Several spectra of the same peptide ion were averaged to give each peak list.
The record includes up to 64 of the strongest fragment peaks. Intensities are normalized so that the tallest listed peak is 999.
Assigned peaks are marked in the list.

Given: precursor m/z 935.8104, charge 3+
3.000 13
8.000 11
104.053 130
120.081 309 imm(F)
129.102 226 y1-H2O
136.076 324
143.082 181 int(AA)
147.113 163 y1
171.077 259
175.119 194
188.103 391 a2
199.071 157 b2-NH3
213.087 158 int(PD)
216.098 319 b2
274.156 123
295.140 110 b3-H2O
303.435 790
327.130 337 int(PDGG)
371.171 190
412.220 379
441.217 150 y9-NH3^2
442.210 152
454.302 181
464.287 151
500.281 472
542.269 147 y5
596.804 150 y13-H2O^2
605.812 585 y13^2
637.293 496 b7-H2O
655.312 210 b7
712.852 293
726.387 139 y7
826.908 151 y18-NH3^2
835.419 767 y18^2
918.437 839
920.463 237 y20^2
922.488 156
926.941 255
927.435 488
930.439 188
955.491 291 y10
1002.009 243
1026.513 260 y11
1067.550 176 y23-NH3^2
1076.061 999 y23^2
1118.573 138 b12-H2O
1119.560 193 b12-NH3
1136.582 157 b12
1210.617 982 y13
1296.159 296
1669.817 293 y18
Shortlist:
1. NTPDGGIPTIGLPGFSAPSAGTAALNHSGK: very likely
Mods: none
Matched intensity: 59%
Bonds covered: 10 of 29

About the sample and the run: Sample origin: Escherichia coli. Ions fragmented via HCD.